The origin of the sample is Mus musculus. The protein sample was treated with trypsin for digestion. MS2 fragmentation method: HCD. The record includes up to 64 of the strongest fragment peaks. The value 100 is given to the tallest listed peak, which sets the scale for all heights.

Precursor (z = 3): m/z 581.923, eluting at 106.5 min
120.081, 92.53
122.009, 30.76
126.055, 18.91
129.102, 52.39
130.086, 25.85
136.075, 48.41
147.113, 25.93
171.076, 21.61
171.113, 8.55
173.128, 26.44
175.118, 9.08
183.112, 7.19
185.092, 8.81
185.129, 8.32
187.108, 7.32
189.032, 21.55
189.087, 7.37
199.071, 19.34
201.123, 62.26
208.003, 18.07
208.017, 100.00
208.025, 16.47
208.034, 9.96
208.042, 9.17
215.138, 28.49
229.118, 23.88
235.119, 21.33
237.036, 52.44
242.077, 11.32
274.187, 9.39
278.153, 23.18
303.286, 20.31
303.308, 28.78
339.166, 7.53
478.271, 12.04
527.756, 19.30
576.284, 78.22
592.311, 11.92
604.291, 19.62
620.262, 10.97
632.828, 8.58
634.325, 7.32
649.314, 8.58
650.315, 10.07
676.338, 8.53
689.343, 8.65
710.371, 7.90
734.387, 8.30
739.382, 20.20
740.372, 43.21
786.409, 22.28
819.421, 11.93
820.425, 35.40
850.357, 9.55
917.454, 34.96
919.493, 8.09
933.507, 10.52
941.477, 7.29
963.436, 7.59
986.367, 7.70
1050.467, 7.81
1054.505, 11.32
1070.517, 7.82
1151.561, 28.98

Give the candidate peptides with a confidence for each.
{"DC(+45.99)GASLPHMAQEVSPR": "secure, 99%"}

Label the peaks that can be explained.
- y10(2+), 576.28
- a2, 237.04
- y14(2+), 740.37
- y8, 917.45
- y10, 1151.56
- y7, 786.41
- y9(2+), 527.76
- y9, 1054.51
- y1, 175.12
- y11(2+), 632.83
- y12(2+), 676.34

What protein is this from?
Sickle tail protein (Skt, A2AQ25), residues 1700 to 1715; the same sequence is also encoded elsewhere (other genes: 1).

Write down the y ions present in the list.
y1, y7, y8, y9, y10, y11, y12 and y14.

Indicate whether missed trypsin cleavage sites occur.
No site was missed.